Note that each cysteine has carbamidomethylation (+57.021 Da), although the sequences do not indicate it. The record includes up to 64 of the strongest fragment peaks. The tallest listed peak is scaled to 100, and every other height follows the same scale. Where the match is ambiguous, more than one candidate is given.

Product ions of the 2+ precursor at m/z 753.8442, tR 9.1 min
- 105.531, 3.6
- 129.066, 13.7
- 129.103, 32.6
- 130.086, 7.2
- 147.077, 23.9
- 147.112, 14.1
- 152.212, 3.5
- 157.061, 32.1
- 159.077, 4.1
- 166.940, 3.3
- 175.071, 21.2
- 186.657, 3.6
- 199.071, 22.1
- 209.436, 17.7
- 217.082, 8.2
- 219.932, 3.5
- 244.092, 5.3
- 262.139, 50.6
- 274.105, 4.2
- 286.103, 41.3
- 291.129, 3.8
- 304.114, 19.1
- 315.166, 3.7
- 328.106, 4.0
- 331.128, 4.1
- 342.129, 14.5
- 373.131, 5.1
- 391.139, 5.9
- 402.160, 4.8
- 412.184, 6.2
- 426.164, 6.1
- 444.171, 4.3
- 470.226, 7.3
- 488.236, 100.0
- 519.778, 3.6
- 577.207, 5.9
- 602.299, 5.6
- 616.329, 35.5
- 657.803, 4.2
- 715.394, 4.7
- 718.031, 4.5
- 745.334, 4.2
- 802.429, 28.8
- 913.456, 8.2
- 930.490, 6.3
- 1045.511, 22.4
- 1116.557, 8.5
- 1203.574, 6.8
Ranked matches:
1. SSESADQSVKPEDK, near certain, 99%
Modifications: none
Molecular formula: C60H99N17O28
Theoretical neutral mass: 1505.6845 Da
Mass error: -7.1 ppm
Share of listed intensity explained: 88%
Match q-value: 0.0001
Protein's organism: Felis catus
Precursor neutral mass: 1505.674 Da
Explained peaks: y1-H2O 129.10, y1-NH3 130.09, a2 147.08, y1 147.11, b2-H2O 157.06, int SA 159.08, b2 175.07, int SE-H2O 199.07, int SE 217.08, int DQ 244.09, y2 262.14, int SAD 274.11, b3-H2O 286.10, b3 304.11, int QSV 315.17, int PED 342.13, b4-H2O 373.13, b4 391.14, int SADQ 402.16, b5-H2O 444.17, y4-H2O 470.23, y4 488.24, b6 577.21, y11^2 602.30, y5 616.33, y12-H2O^2 657.80, y6 715.39, precursor-NH3^2 745.33, y7 802.43, y8-NH3 913.46, y8 930.49, y9 1045.51, y10 1116.56, y11 1203.57

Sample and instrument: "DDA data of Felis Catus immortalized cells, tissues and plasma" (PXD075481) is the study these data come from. Organism(s): Felis catus. Recorded for this sample: material: brain tissue; health: healthy. Protein cleavage by trypsin. For these measurements the instrument was Q Exactive HF and fragmentation was done by HCD.